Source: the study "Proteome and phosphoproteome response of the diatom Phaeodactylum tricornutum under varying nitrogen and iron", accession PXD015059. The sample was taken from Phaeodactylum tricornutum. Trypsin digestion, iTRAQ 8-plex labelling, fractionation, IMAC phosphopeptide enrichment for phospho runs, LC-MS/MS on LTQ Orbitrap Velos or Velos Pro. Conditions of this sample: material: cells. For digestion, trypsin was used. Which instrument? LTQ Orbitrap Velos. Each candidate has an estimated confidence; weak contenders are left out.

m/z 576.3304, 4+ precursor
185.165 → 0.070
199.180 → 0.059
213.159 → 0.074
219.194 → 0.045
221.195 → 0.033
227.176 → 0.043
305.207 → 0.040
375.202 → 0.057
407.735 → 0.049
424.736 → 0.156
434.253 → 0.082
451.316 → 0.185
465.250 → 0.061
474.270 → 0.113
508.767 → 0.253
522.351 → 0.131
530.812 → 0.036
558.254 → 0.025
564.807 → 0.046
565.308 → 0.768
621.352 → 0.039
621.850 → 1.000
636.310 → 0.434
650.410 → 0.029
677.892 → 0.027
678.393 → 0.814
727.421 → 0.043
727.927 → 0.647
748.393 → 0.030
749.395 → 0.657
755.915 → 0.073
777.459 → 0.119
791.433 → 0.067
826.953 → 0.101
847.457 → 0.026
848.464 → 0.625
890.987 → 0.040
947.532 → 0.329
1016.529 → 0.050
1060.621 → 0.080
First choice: (itraq8)-ESDLVVLLISDAAQAK(itraq8) with a sodium ion in place of a proton (+21.982 Da) (unlocalised) (90%)
Precursor neutral mass: 2301.292 Da
Identified fragments: 185.17: int. LV-CO | 199.18: int. LL-CO | 213.16: int. LV | 227.18: int. LL | 434.25: b1+ | 451.32: y1+ | 465.25: y6++ | 508.77: y7++ | 522.35: y2+ | 565.31: y8++ | 621.85: y9++ | 636.31: b3+ | 650.41: y3+ | 678.39: y10++ | 727.93: y11++ | 749.40: b4+ | 777.46: y12++ | 848.46: b5+ | 947.53: b6+ | 1016.53: y7+ | 1060.62: b7+